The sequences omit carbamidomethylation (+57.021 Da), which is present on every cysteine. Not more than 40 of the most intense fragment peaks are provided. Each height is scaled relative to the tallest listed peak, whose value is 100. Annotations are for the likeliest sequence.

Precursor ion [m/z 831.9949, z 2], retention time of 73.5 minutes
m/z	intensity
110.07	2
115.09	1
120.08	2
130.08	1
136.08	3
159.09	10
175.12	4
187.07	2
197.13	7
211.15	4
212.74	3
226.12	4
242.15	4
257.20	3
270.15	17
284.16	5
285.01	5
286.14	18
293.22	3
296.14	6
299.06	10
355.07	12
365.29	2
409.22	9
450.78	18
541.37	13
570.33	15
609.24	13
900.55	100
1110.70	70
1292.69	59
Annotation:
541.37 y5
900.55 y8 +PVY
450.78 y8^2
1110.70 y10 +PL
187.07 b2 +AD
286.14 b3 +V
130.08 y1-NH3
197.13 int PV
211.15 int PL
570.33 int PLPVY
136.08 imm. Y
Leading candidate: ADVAPVPLPVYPVVVK
Reliability: 90%
Modified residues: none | Molecular formula: C81H131N17O20 | Calculated mass: 1661.9756 Da | Error: -0.2 ppm | Share of listed intensity explained: 59% | Protein match: Rieske-like [2Fe-2S] domain-containing protein (CHLRE_09g395650v5, A8IZY2) | Location: 189-204 | Organism: Chlamydomonas reinhardtii | Observed mass: 1661.975 Da | Order not shown by the fragments: A1-D2, A4-V6, P7-L8, P9-Y11, P12-K16

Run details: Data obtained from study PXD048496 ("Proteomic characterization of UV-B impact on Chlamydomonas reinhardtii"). The sample under study is from Chlamydomonas reinhardtii. Sample conditions: material: cells, membrane-enriched pellet; treatment: UV-B; time: 16 h; medium: High Salt Medium. Proteolysis: trypsin. Source instrument: Q Exactive HF.